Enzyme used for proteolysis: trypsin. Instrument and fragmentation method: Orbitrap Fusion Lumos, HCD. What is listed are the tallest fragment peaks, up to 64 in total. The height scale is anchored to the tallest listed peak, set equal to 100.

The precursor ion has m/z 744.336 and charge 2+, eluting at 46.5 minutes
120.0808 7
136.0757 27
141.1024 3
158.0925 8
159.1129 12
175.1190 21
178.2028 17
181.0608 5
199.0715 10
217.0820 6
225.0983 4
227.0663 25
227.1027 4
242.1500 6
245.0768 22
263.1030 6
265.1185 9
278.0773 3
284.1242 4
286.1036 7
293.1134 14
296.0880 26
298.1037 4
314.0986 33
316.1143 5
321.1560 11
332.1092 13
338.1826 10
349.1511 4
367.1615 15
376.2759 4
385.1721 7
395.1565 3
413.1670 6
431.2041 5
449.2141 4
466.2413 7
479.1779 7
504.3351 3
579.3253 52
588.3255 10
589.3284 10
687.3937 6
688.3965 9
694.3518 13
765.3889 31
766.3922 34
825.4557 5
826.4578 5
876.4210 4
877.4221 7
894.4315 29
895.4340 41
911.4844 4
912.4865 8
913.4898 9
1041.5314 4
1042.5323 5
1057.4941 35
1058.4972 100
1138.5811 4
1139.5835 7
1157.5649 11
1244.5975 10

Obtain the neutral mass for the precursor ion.
The value is 1486.657 Da, the product of (m/z − 1.00728) and 2.

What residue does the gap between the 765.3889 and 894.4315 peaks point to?
The step is 129.0426; glutamate (E) has residue mass 129.0426 and matches it.

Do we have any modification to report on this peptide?
No, none.

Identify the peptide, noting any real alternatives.
EDSVYEADLQYR
Certainty: confident, 99%

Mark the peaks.
175.12	y1+
338.18	y2+
466.24	y3+
579.33	y4+
694.35	y5+
765.39	y6+
894.43	y7+
1057.49	y8+
245.08	b2+
332.11	b3+
158.09	y1-NH3+
321.16	y2-NH3+
449.21	y3-NH3+
876.42	y7-H2O+
227.07	b2-H2O+
314.10	b3-H2O+
413.17	b4-H2O+
217.08	a2+
242.15	int LQ
265.12	int YE-CO
293.11	int YE
298.10	int EAD-H2O
316.11	int EAD
479.18	int YEAD
136.08	Imm-Y

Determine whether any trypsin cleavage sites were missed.
Zero missed sites.

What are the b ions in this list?
b2 and b3.

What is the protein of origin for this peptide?
Integrin alpha-1 (Itga1, Q3V3R4), residues 711 to 722.

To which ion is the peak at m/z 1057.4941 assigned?
mz=1057.4941; ion=y8+; description=the last 8 residues (YEADLQYR), charge 1+